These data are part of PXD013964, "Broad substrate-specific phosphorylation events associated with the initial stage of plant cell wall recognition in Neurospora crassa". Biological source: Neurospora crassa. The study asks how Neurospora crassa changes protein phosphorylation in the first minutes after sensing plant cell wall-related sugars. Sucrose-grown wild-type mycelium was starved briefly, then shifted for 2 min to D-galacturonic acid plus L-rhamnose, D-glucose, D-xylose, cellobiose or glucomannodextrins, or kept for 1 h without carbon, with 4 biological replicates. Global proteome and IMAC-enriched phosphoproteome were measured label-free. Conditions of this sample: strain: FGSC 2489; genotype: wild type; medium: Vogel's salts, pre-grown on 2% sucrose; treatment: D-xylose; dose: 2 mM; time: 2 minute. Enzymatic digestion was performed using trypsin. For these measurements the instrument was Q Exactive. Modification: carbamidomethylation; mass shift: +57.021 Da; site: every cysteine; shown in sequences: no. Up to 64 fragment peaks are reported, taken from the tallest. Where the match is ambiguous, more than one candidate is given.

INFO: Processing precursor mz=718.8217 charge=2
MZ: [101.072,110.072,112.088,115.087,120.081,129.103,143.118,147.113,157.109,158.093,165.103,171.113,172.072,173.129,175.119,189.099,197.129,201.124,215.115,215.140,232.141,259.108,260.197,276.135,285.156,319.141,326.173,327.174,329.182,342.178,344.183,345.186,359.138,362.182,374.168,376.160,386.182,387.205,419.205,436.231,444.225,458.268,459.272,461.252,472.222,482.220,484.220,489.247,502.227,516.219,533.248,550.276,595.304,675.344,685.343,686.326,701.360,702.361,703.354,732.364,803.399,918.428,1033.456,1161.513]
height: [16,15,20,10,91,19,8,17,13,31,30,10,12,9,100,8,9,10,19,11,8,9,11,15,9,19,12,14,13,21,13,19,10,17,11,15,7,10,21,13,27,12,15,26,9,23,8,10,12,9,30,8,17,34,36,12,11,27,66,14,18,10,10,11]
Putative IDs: {"FQQDDAHIFCR": "high"}
Modifications: only the fixed ones
Calculated monoisotopic mass: 1435.6303 Da
Backbone bonds with an ion: 8 of 10
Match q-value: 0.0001
Residues the ladder does not order: F1-Q2, F9-C10
Explained peaks:
* 175.119 = y1
* 482.220 = y3
* 595.304 = y4
* 732.364 = y5
* 803.399 = y6
* 918.428 = y7
* 1033.456 = y8
* 1161.513 = y9
* 276.135 = b2
* 157.109 = y1-18
* 158.093 = y1-17
* 259.108 = b2-17
* 386.182 = b3-18
* 101.072 = Q immonium
* 110.072 = H immonium
* 112.088 = R-17 immonium
* 120.081 = F immonium